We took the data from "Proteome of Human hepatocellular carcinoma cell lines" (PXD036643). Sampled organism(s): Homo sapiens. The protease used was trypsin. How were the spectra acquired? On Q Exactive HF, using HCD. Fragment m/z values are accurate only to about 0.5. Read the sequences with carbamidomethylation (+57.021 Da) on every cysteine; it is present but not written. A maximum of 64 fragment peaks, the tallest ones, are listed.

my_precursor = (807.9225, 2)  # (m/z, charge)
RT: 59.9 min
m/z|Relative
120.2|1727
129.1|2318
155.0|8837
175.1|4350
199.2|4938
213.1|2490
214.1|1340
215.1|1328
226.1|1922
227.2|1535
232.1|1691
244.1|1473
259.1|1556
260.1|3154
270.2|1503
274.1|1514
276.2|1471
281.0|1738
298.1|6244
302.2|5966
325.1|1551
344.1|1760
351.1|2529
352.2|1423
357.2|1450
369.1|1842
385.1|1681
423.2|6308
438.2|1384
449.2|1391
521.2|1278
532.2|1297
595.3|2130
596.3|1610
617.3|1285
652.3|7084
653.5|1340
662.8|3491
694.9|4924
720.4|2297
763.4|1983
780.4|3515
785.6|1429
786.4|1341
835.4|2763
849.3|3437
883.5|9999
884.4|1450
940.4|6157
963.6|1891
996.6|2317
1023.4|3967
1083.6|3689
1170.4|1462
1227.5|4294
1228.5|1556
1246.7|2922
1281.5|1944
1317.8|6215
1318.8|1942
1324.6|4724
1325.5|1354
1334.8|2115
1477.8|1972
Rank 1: HCAYSLPGVALTLGR
Confidence: very strong, 99%
Alternative assignments: none found
Chemical formula: C71H115N21O20S
Matched intensity: 30%
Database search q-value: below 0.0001
Residues the ladder does not order: G8-L13
Peak identities: y1 = 175.1, y2 = 232.1, a2 = 270.2, b2-NH3 = 281.0, b2 = 298.1, b3-H2O = 351.1, b3 = 369.1, b4 = 532.2, y8 = 786.4, y9 = 883.5, y9 iso1 = 884.4, y10 = 996.6, y11 = 1083.6, y12 = 1246.7, y13 = 1317.8, y13 iso1 = 1318.8, y14 = 1477.8